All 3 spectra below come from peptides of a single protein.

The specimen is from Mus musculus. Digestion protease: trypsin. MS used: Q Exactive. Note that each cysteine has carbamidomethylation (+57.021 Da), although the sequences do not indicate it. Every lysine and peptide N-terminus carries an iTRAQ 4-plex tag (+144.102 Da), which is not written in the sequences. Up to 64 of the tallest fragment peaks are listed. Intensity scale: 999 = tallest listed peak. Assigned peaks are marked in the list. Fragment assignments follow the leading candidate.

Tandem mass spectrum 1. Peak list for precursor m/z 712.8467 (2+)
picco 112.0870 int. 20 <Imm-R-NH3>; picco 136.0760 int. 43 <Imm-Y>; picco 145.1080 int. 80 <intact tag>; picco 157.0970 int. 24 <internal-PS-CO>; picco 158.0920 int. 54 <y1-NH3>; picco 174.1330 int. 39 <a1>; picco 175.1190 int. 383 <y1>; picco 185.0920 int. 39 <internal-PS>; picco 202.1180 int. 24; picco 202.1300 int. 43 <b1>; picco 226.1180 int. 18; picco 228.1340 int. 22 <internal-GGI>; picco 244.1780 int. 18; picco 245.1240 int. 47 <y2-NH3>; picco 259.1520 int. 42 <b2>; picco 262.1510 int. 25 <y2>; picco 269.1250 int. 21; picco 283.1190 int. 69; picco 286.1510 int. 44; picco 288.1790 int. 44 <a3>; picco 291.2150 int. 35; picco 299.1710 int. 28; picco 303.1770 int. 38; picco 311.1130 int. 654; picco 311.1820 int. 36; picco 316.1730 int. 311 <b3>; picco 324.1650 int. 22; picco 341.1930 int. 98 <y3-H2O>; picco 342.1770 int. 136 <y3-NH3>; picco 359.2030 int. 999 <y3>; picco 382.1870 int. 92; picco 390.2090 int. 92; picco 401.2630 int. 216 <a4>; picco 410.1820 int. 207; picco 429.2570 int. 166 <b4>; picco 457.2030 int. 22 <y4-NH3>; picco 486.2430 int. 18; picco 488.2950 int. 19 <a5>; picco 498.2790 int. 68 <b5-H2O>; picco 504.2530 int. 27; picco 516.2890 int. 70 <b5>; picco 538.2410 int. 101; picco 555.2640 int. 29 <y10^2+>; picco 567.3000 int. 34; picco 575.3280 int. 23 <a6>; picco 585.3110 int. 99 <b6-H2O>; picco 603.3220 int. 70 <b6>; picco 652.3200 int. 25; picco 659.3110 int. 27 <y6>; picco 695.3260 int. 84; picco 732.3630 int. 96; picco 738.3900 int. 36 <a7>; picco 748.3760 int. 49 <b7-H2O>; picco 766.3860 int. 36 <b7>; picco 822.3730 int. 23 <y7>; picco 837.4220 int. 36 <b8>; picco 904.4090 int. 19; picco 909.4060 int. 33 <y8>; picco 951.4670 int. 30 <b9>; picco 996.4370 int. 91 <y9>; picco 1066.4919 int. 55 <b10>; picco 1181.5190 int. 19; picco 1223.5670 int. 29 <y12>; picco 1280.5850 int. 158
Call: GGGISSYANDPSR 99%

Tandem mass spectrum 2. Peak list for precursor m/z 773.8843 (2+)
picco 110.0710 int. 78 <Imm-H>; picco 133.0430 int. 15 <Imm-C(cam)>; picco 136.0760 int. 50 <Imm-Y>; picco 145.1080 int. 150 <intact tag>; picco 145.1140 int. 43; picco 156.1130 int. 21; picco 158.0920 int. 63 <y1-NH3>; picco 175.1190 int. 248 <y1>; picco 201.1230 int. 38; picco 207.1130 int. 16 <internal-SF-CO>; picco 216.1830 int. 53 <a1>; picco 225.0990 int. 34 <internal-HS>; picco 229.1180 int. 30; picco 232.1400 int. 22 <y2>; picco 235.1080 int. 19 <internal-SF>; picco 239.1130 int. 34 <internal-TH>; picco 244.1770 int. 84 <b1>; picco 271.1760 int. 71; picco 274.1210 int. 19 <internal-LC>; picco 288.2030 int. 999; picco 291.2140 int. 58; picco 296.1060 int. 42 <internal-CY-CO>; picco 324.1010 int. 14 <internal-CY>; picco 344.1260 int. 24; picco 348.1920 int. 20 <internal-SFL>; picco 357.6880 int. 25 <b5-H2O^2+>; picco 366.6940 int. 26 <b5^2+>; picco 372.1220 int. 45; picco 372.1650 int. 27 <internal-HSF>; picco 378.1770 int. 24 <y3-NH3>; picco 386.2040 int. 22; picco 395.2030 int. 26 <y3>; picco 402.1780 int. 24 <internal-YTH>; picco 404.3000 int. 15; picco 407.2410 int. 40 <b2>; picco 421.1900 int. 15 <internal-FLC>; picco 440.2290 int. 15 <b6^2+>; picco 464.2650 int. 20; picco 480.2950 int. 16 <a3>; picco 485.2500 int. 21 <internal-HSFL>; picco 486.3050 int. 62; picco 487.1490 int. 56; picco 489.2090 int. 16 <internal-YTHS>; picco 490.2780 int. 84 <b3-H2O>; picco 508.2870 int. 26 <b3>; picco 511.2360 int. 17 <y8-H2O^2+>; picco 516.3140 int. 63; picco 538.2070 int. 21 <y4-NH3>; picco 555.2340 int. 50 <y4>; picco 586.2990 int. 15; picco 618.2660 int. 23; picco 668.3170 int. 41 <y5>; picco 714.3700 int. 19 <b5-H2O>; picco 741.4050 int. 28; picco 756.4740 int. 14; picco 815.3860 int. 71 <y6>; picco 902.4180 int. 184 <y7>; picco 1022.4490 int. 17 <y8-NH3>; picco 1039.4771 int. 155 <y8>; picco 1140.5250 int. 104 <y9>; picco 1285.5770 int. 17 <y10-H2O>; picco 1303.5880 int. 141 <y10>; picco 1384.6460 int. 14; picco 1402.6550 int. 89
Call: VYTHSFLCYGR 99%

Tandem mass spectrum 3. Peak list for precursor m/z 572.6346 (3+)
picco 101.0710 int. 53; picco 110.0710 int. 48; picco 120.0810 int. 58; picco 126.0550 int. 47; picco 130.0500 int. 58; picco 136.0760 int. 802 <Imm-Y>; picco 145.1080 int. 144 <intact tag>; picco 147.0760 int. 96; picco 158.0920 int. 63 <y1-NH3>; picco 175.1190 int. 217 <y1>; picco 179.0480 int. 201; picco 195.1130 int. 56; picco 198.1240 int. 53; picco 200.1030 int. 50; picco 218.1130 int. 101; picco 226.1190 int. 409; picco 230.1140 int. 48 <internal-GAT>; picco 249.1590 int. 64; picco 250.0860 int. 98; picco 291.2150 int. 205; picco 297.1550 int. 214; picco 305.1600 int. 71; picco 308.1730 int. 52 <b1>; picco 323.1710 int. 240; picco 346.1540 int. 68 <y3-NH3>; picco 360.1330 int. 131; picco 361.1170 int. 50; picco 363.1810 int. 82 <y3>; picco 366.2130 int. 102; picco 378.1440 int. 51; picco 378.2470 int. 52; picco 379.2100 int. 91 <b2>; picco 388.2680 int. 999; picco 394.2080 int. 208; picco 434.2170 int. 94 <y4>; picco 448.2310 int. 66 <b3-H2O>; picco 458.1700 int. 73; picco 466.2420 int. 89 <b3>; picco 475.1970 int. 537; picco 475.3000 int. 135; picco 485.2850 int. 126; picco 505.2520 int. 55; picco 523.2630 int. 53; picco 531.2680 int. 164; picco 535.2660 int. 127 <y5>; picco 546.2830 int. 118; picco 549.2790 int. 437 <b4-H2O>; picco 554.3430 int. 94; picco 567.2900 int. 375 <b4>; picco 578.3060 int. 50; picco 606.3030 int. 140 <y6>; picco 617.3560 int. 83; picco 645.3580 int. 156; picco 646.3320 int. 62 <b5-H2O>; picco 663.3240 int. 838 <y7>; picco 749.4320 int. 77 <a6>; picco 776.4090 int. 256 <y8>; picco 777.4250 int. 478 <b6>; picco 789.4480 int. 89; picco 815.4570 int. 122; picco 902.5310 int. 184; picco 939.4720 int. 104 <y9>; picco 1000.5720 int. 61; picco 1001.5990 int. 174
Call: YASTPLYLGATAGMR 99%

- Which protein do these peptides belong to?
  Ectonucleoside triphosphate diphosphohydrolase 2 (Entpd2, O55026).

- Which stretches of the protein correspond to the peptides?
  GGGISSYANDPSR (79-91), YASTPLYLGATAGMR (112-126), VYTHSFLCYGR (235-245).

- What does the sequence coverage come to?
  The peptides cover 39 of the 495 residues, i.e. 8%.